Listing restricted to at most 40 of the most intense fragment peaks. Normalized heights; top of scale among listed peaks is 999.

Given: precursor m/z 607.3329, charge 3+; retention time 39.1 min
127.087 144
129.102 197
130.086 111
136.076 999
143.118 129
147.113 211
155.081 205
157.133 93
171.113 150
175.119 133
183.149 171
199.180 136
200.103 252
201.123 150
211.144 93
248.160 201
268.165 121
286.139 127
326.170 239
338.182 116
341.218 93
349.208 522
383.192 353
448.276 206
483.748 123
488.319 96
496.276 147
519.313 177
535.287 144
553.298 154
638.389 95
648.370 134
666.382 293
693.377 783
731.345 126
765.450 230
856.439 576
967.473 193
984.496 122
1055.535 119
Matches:
1) GPLDIGLVAQYSSAVTTK | firm
Modifications: none; Calculated mass: 1818.9727 Da; Error: +2.3 ppm; Matched intensity: 92%; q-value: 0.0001; Source protein: ABC-type uncharacterized transport system (Cthe_2708, A3DIX8); Protein positions: 365-382; Protein's organism: Acetivibrio thermocellus; Neutral mass: 1818.977 Da; Order not fixed by the main ion series: G1-P2
Peak identities: y1 at 147.113; y2 at 248.160; y3 at 349.208; y4 at 448.276; y5 at 519.313; y7 at 693.377; y8 at 856.439; y9 at 984.496; y10 at 1055.535; b2 at 155.081; b3 at 268.165; b4 at 383.192; b5 at 496.276; b6 at 553.298; b7 at 666.382; b8 at 765.450; y1-H2O at 129.102; y1-NH3 at 130.086; y9-NH3 at 967.473; y9-H2O^2+ at 483.748; b6-H2O at 535.287; b7-H2O at 648.370; a2 at 127.087; a7 at 638.389; int(IG-CO) at 143.118; int(IG) at 171.113; int(PL-CO) at 183.149; int(AQ) at 200.103; int(VT) at 201.123; int(PL) at 211.144; int(DIG) at 286.139; int(PLD) at 326.170; int(GLVA) at 341.218; Y immonium at 136.076

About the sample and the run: Proteins were cut into peptides with trypsin. Precursors were fragmented using HCD; instrument: Q Exactive.